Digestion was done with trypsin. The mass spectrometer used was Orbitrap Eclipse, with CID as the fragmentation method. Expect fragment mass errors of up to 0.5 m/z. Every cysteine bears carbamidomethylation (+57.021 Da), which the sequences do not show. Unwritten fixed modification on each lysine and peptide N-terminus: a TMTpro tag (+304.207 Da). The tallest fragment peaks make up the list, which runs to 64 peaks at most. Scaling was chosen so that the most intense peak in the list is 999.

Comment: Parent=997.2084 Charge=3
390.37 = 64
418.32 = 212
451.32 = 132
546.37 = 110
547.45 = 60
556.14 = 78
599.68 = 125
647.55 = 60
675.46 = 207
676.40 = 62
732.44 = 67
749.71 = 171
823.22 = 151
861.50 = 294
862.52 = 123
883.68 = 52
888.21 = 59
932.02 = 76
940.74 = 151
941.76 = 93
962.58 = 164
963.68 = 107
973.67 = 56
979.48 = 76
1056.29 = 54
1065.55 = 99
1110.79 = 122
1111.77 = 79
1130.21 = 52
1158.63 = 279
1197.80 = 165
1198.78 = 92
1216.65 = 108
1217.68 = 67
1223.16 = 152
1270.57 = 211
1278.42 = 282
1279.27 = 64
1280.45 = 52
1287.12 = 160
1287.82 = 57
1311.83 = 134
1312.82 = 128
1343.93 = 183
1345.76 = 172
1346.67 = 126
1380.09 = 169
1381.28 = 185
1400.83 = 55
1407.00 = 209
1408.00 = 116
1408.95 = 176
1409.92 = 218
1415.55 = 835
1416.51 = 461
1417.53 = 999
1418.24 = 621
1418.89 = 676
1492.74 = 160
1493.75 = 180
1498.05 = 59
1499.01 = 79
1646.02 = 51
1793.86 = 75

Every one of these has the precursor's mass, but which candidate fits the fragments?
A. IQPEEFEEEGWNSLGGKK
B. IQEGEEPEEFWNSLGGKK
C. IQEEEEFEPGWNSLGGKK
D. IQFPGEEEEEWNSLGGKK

Best fit: B

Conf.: confident, 99%
Fragment matches: {"b5": 861.50, "b1": 418.32, "b17^2": 1270.57, "b3": 675.46, "b10 isotope": 1493.75, "b9": 1345.76, "y8^2": 749.71, "y6": 1197.80, "a6": 962.58, "b10": 1492.74, "y17^2": 1287.12, "y3 or b13^2": 940.74, "y9^2": 823.22, "y7": 1311.83, "y1": 451.32, "y7 isotope": 1312.82, "b9 isotope": 1346.67, "y6^2": 599.68, "b5 isotope": 862.52, "y5": 1110.79, "b2": 546.37, "b8": 1216.65, "y13^2": 1065.55, "y6 isotope": 1198.78, "y5 isotope": 1111.77, "y5^2": 556.14, "b4": 732.44, "b8 isotope": 1217.68, "a1": 390.37, "b3 isotope": 676.40, "y8": 1498.05, "y13-H2O^2": 1056.29, "y2": 883.68}